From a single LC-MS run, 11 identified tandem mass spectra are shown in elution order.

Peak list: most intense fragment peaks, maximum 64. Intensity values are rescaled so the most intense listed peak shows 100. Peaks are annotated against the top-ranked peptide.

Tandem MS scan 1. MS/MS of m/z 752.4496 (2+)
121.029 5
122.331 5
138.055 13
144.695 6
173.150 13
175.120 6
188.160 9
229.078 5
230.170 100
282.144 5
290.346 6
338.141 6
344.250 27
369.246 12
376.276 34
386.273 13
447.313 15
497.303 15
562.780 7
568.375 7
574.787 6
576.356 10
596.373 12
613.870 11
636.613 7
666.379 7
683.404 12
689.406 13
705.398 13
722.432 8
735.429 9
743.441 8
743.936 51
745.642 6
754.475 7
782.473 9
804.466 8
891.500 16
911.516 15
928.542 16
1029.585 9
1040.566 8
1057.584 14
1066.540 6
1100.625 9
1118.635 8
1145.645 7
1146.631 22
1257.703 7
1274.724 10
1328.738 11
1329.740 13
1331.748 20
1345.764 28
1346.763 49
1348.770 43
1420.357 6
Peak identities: 376.276 -> y1; 447.313 -> y2; 576.356 -> y3; 705.398 -> y4; 804.466 -> y5; 891.500 -> y6; 1118.635 -> y8; 386.273 -> b1; 928.542 -> b6; 1057.584 -> b7; 1100.625 -> y8-H2O; 497.303 -> b2-NH3; 596.373 -> b3-NH3; 683.404 -> b4-NH3; 782.473 -> b5-NH3; 911.516 -> b6-NH3; 1040.566 -> b7-NH3; 1029.585 -> a7; 743.441 -> precursor-H2O++; 743.936 -> precursor-NH3++; 230.170 -> whole tag
Peptide candidates: {"(tmt)-RQVSVEEAK(tmt)": "almost certain"}
Modifications: a TMT 6/10/11-plex tag on the N-terminus and a TMT 6/10/11-plex tag on K9
Precursor mass error: +1.6 ppm

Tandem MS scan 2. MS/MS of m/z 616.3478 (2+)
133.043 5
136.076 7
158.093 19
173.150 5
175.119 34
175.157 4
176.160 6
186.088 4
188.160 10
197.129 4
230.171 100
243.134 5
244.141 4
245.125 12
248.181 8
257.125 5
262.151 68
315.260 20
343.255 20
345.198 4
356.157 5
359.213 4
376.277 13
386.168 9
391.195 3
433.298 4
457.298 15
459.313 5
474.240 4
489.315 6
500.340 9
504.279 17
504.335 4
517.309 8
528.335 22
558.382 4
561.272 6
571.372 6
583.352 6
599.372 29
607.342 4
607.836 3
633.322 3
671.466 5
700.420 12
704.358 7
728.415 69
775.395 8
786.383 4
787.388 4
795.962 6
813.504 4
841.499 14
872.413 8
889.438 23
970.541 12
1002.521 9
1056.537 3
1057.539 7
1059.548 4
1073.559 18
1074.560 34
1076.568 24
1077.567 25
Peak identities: 175.119 -> y1; 262.151 -> y2; 391.195 -> y3; 504.279 -> y4; 633.322 -> y5; 704.358 -> y6; 775.395 -> y7; 889.438 -> y8; 343.255 -> b1; 457.298 -> b2; 528.335 -> b3; 599.372 -> b4; 728.415 -> b5; 841.499 -> b6; 970.541 -> b7; 158.093 -> y1-NH3; 244.141 -> y2-H2O; 245.125 -> y2-NH3; 872.413 -> y8-NH3; 315.260 -> a1; 500.340 -> a3; 700.420 -> a5; 813.504 -> a6; 607.342 -> precursor-H2O++; 607.836 -> precursor-NH3++; 186.088 -> int(NA); 243.134 -> int(EI); 257.125 -> int(NAA); 386.168 -> int(NAAE); 230.171 -> whole tag
Peptide candidates: {"(tmt)-INAAEIESR": "almost certain"}
Modifications: a TMT 6/10/11-plex tag on the N-terminus
Precursor mass error: +3.2 ppm

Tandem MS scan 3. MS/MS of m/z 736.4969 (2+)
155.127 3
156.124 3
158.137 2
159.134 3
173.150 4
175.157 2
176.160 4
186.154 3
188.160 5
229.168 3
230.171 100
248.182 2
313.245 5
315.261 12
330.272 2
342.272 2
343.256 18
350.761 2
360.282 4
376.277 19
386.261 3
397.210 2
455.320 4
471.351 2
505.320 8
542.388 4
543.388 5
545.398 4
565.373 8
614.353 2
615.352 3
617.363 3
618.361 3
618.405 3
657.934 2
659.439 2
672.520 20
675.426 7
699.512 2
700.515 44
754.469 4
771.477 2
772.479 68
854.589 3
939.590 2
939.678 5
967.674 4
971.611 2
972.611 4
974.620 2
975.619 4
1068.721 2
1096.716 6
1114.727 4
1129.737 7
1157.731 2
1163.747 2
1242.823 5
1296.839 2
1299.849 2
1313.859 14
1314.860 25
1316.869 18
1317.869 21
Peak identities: 376.277 -> y1; 505.320 -> y2; 618.405 -> y3; 675.426 -> y4; 772.479 -> y5; 1129.737 -> y6; 565.373 -> y6++; 343.256 -> b1; 700.515 -> b2; 854.589 -> b4; 967.674 -> b5; 1096.716 -> b6; 754.469 -> y5-H2O; 315.261 -> a1; 672.520 -> a2; 939.678 -> a5; 1068.721 -> a6; 397.210 -> int(PGLE); 455.320 -> int(K(tmt)P); 230.171 -> whole tag
Peptide candidates: {"(tmt)-LK(tmt)PGLEK(tmt)": "almost certain"}
Modifications: a TMT 6/10/11-plex tag on the N-terminus, a TMT 6/10/11-plex tag on K2 and a TMT 6/10/11-plex tag on K7
Precursor mass error: +3.4 ppm

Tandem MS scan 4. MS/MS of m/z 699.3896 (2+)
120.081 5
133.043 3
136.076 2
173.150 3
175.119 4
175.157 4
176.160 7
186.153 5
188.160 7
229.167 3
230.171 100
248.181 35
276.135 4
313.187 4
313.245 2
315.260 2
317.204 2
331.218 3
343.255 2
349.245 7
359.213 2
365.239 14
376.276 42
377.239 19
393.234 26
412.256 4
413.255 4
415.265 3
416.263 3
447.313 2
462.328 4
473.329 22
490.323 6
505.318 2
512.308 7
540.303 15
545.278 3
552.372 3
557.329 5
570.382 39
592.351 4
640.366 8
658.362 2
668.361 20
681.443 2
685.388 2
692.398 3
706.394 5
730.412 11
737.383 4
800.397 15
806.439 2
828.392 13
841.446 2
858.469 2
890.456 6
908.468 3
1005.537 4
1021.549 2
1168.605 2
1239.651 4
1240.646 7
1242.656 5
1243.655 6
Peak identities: 376.276 -> y1; 473.329 -> y2; 570.382 -> y3; 730.412 -> y4; 858.469 -> y5; 1005.537 -> y6; 393.234 -> b1; 540.303 -> b2; 668.361 -> b3; 828.392 -> b4; 552.372 -> y3-H2O; 841.446 -> y5-NH3; 365.239 -> a1; 512.308 -> a2; 640.366 -> a3; 800.397 -> a4; 276.135 -> int(FQ); 120.081 -> immonium F; 133.043 -> immonium C(cam); 136.076 -> immonium Y; 230.171 -> whole tag
Peptide candidates: {"(tmt)-YFQC(cam)PPK(tmt)": "almost certain"}
Modifications: a TMT 6/10/11-plex tag on the N-terminus, carbamidomethylation on C4 and a TMT 6/10/11-plex tag on K7
Precursor mass error: +4.8 ppm

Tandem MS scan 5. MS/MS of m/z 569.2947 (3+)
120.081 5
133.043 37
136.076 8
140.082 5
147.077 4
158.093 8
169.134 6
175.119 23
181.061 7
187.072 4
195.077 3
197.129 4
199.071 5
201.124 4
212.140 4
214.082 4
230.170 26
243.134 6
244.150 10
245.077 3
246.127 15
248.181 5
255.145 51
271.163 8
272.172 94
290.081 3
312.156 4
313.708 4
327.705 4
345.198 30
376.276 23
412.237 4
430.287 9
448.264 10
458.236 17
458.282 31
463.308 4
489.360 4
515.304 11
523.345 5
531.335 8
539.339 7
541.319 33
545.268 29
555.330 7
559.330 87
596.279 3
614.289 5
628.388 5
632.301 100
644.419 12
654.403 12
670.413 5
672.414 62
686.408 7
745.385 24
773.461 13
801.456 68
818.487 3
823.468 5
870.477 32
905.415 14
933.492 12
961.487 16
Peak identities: 175.119 -> y1; 272.172 -> y2; 458.236 -> y4; 545.268 -> y5; 632.301 -> y6; 745.385 -> y7; 905.415 -> y8; 345.198 -> b1; 458.282 -> b2; 559.330 -> b3; 672.414 -> b4; 801.456 -> b5; 961.487 -> b6; 158.093 -> y1-NH3; 255.145 -> y2-NH3; 614.289 -> y6-H2O; 541.319 -> b3-H2O; 654.403 -> b4-H2O; 430.287 -> a2; 531.335 -> a3; 644.419 -> a4; 773.461 -> a5; 933.492 -> a6; 187.072 -> int(GE); 201.124 -> int(IS); 243.134 -> int(LE); 290.081 -> int(EC(cam)); 133.043 -> immonium C(cam); 230.170 -> whole tag
Peptide candidates: {"(tmt)-DITLEC(cam)ISSGEPR": "almost certain"}
Modifications: a TMT 6/10/11-plex tag on the N-terminus and carbamidomethylation on C6
Precursor mass error: +3.9 ppm

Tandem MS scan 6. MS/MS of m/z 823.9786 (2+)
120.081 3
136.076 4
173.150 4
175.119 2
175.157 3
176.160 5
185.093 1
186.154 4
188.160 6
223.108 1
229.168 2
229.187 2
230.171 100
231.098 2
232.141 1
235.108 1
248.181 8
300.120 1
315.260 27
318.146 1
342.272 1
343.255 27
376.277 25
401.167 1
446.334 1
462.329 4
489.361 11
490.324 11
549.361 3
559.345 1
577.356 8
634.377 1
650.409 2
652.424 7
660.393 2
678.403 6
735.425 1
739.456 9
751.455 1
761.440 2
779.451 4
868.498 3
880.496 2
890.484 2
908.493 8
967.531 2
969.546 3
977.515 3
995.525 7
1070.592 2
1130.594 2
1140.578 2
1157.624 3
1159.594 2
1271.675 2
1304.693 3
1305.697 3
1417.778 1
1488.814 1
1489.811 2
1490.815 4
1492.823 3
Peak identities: 376.277 -> y1; 489.361 -> y2; 652.424 -> y3; 739.456 -> y4; 868.498 -> y5; 969.546 -> y6; 1070.592 -> y7; 1157.624 -> y8; 1304.693 -> y9; 343.255 -> b1; 490.324 -> b2; 577.356 -> b3; 678.403 -> b4; 779.451 -> b5; 908.493 -> b6; 995.525 -> b7; 1271.675 -> b9; 559.345 -> b3-H2O; 660.393 -> b4-H2O; 761.440 -> b5-H2O; 890.484 -> b6-H2O; 977.515 -> b7-H2O; 1140.578 -> b8-H2O; 315.260 -> a1; 462.329 -> a2; 549.361 -> a3; 650.409 -> a4; 751.455 -> a5; 880.496 -> a6; 967.531 -> a7; 231.098 -> int(TE); 235.108 -> int(FS); 120.081 -> immonium F; 136.076 -> immonium Y; 230.171 -> whole tag; 1305.697 -> y9 isotope
Peptide candidates: {"(tmt)-IFSTTESYLK(tmt)": "almost certain"}
Modifications: a TMT 6/10/11-plex tag on the N-terminus and a TMT 6/10/11-plex tag on K10
Precursor mass error: +5.7 ppm

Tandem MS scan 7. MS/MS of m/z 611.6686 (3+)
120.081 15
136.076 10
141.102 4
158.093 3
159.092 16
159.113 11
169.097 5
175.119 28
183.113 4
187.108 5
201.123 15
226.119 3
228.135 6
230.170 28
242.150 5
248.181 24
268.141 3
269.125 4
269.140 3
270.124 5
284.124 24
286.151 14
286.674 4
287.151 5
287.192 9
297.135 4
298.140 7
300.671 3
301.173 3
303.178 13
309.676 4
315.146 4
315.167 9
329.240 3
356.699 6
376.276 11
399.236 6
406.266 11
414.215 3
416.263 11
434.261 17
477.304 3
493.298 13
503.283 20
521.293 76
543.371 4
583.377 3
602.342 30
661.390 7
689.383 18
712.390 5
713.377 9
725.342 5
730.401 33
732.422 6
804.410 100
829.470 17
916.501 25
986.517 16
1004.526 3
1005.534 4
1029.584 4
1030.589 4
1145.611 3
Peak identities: 175.119 -> y1; 303.178 -> y2; 416.263 -> y3; 602.342 -> y4; 730.401 -> y5; 829.470 -> y6; 916.501 -> y7; 1029.584 -> y8; 287.192 -> b1; 434.261 -> b2; 521.293 -> b3; 689.383 -> b5; 804.410 -> b6; 1004.526 -> b8; 158.093 -> y1-NH3; 286.151 -> y2-NH3; 399.236 -> y3-NH3; 713.377 -> y5-NH3; 503.283 -> b3-H2O; 986.517 -> b8-H2O; 406.266 -> a2; 493.298 -> a3; 661.390 -> a5; 141.102 -> int(PA-CO); 159.113 -> int(SV-CO); 169.097 -> int(PA); 183.113 -> int(IS-H2O); 187.108 -> int(SV); 201.123 -> int(IS); 228.135 -> int(VQ); 242.150 -> int(LQ); 284.124 -> int(PAD); 287.151 -> int(QW-CO); 315.146 -> int(QW); 315.167 -> int(SVQ); 414.215 -> int(VQW); 120.081 -> immonium F; 159.092 -> immonium W; 230.170 -> whole tag; 1005.534 -> b8 isotope; 1030.589 -> y8 isotope
Peptide candidates: {"(tmt)-GFSPADISVQWLQR": "almost certain"}
Modifications: a TMT 6/10/11-plex tag on the N-terminus
Precursor mass error: +3.1 ppm

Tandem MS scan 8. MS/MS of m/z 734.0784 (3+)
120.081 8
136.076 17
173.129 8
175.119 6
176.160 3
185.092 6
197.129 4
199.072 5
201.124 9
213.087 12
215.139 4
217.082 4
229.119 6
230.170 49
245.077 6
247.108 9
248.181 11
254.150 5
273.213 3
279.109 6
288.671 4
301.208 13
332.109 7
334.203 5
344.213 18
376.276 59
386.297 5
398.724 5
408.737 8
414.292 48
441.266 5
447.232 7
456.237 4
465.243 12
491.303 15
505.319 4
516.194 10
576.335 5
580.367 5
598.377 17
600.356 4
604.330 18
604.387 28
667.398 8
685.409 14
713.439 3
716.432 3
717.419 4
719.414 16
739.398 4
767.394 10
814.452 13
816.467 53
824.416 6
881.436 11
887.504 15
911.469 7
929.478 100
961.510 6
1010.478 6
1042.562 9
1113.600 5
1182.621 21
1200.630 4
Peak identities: 376.276 -> y1; 491.303 -> y2; 604.387 -> y3; 719.414 -> y4; 816.467 -> y5; 408.737 -> y5++; 887.504 -> y6; 301.208 -> b1; 414.292 -> b2; 598.377 -> b4; 685.409 -> b5; 814.452 -> b6; 929.478 -> b7; 1042.562 -> b8; 1113.600 -> b9; 1200.630 -> b10; 580.367 -> b4-H2O; 667.398 -> b5-H2O; 911.469 -> b7-H2O; 1182.621 -> b10-H2O; 273.213 -> a1; 386.297 -> a2; 173.129 -> int(SL-CO); 185.092 -> int(PS); 199.072 -> int(SE-H2O); 201.124 -> int(SL); 213.087 -> int(PD); 217.082 -> int(SE); 229.119 -> int(DL); 245.077 -> int(ED); 332.109 -> int(SED); 516.194 -> int(PSSED); 230.170 -> whole tag
Peptide candidates: {"(tmt)-ALPSSEDLASLAPDLDK(tmt)": "almost certain"}
Modifications: a TMT 6/10/11-plex tag on the N-terminus and a TMT 6/10/11-plex tag on K17
Precursor mass error: +4.2 ppm

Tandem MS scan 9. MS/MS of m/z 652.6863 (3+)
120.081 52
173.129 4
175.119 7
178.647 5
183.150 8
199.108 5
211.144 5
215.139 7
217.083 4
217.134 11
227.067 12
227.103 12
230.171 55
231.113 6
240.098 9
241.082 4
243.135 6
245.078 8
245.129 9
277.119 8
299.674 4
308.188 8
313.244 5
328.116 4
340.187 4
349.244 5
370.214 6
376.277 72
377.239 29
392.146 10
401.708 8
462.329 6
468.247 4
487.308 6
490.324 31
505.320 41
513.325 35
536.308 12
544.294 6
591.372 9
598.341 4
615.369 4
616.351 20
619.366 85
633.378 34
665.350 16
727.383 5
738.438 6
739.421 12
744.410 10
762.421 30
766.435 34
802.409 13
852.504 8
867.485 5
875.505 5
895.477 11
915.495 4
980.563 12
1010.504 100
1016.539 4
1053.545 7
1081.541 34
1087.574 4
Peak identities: 376.277 -> y1; 505.320 -> y2; 633.378 -> y3; 762.421 -> y4; 875.505 -> y5; 377.239 -> b1; 490.324 -> b2; 619.366 -> b3; 766.435 -> b4; 895.477 -> b5; 1010.504 -> b6; 1081.541 -> b7; 487.308 -> y2-H2O; 615.369 -> y3-H2O; 616.351 -> y3-NH3; 308.188 -> y3-H2O++; 744.410 -> y4-H2O; 349.244 -> a1; 462.329 -> a2; 591.372 -> a3; 738.438 -> a4; 867.485 -> a5; 1053.545 -> a7; 215.139 -> int(IE-CO); 217.083 -> int(ED-CO); 227.067 -> int(ED-H2O); 243.135 -> int(IE); 245.078 -> int(ED); 277.119 -> int(EF); 392.146 -> int(FED); 120.081 -> immonium F; 230.171 -> whole tag
Peptide candidates: {"(tmt)-FIEFEDALEQEK(tmt)": "almost certain"}
Modifications: a TMT 6/10/11-plex tag on the N-terminus and a TMT 6/10/11-plex tag on K12
Precursor mass error: +3.9 ppm

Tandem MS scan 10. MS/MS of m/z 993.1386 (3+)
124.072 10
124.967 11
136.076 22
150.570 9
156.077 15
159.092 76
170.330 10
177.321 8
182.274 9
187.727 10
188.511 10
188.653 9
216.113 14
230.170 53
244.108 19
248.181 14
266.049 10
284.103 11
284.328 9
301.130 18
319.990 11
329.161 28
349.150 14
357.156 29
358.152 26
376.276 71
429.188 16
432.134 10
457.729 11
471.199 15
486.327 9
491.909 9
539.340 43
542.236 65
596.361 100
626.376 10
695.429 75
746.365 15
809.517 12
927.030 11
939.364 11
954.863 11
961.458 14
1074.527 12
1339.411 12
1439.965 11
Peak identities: 376.276 -> y1; 539.340 -> y2; 596.361 -> y3; 695.429 -> y4; 357.156 -> b3; 471.199 -> b4; 542.236 -> b5; 329.161 -> a3; 216.113 -> int(GW-CO); 244.108 -> int(GW); 301.130 -> int(WN); 349.150 -> int(NAY); 358.152 -> int(GWN); 429.188 -> int(GWNA); 136.076 -> immonium Y; 159.092 -> immonium W; 230.170 -> whole tag
Peptide candidates: {"(ac)-AGWNAYIDSLM(ox)ADGTC(cam)QDAAIVGYK(tmt)": "highly likely"}
Modifications: acetylation on the N-terminus, oxidation on M11, carbamidomethylation on C16 and a TMT 6/10/11-plex tag on K25
Precursor mass error: +3.5 ppm

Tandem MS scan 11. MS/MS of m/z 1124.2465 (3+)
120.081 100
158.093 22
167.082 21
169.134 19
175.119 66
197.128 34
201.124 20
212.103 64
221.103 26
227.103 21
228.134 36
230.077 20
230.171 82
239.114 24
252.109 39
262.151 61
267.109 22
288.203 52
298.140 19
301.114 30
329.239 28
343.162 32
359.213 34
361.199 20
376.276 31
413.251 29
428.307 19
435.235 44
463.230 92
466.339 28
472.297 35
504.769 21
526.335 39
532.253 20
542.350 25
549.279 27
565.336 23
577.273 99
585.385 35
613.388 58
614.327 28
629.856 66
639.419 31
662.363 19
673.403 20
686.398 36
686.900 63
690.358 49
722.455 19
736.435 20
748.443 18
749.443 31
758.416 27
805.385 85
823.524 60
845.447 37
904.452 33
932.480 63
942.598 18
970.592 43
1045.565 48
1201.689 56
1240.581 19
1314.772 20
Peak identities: 175.119 -> y1; 361.199 -> y2; 1240.581 -> y10; 329.239 -> b1; 428.307 -> b2; 542.350 -> b3; 613.388 -> b4; 823.524 -> b6; 970.592 -> b7; 158.093 -> y1-NH3; 942.598 -> a7; 120.081 -> immonium F; 230.171 -> whole tag
Peptide candidates: {"(tmt)-VVNAPIFHVNADDPEAVIYVC(cam)SVAAEWR": "highly likely"}
Modifications: a TMT 6/10/11-plex tag on the N-terminus and carbamidomethylation on C21
Precursor mass error: +4.7 ppm

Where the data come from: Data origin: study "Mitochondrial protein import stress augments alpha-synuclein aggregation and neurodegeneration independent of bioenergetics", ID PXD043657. Organism(s): Mus musculus. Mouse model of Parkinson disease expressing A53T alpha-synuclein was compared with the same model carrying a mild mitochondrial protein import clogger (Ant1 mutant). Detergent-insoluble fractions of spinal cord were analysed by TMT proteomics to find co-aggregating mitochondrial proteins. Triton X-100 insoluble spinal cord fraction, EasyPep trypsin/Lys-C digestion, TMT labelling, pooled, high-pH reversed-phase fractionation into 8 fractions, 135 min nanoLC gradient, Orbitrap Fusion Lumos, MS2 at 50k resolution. Conditions of this sample: material: spinal cord, Triton X-100 insoluble fraction; extract: 0.5% Triton X-100 insoluble fraction. The protease here was trypsin. The mass spectrometer was Orbitrap Fusion Lumos.